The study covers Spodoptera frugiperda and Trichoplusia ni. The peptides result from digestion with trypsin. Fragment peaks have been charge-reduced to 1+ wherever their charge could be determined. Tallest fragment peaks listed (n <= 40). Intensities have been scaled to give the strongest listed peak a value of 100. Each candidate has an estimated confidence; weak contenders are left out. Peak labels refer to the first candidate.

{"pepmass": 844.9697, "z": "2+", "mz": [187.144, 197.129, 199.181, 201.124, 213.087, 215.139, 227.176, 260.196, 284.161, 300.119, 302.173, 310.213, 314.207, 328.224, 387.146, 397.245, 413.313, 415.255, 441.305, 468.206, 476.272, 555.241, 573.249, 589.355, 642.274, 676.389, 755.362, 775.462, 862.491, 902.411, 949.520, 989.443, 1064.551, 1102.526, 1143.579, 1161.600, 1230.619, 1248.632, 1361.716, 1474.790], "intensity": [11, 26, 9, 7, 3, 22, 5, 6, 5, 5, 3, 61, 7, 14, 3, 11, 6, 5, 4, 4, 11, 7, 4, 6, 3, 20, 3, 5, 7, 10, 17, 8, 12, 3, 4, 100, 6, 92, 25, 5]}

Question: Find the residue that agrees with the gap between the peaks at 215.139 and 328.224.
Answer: gap=113.085; residue=leucine or isoleucine (L/I); residue mass=113.084

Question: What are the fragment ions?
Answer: y11 1161.600, y12 1248.632, b3-18 310.213, b2-18 197.129, y13 1361.716, b2 215.139, y6 676.389, y9 949.520, b3 328.224, y10 1064.551, y4 476.272, a2 187.144, internal LI-28 199.181, y8 862.491, internal IS 201.124, internal LIS 314.207, y12-18 1230.619, a4 413.313, y2 260.196, y5 589.355, internal TLIS 415.255, y7 775.462, y14 1474.790, internal SIT-18 284.161, internal LI 227.176, internal SPD 300.119, internal PDSSVS 573.249, y11-18 1143.579, b4 441.305, internal SIT 302.173, internal PD 213.087

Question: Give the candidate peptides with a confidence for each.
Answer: ITLISPDSSVSITDLK [99%]

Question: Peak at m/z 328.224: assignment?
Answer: The signal at m/z 328.224 is annotated b3: the first 3 residues (ITL), charge 1+.

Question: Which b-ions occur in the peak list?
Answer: b2, b3 and b4.